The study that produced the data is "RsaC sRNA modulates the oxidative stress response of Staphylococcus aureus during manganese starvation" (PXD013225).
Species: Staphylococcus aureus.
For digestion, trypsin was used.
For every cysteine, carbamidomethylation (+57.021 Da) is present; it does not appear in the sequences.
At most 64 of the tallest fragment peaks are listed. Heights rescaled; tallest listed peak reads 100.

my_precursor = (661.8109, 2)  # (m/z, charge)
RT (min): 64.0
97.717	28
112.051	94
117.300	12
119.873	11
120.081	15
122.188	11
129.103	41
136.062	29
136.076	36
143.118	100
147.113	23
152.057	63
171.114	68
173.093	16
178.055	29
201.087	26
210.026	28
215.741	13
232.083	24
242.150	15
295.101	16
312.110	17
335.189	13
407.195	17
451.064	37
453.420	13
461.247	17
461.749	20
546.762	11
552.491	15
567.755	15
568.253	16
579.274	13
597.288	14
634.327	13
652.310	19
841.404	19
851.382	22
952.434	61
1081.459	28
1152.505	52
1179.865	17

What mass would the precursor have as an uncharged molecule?
The m/z less the proton mass (1.00728), all multiplied by 2, is 1321.607 Da.

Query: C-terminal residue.
Lysine, K.

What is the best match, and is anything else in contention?
AVAETSDELMEK - almost certain

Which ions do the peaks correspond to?
147.113 → y1
407.195 → y3
851.382 → y7
952.434 → y8
1081.459 → y9
1152.505 → y10
171.114 → b2
242.150 → b3
129.103 → y1-H2O
567.755 → y10-H2O++
568.253 → y10-NH3++
143.118 → a2

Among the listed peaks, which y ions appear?
y1, y3, y7, y8, y9 and y10.

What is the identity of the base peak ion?
That's a2 at m/z 143.118, in other words the first 2 residues (AV), charge 1+, minus CO.

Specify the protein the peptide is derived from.
Elongation factor G (fusA, P68790), residues 217 to 228 (other genes whose proteins hold it: 1).

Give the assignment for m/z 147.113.
Peak m/z 147.113 -> y1: the last residue (K), charge 1+.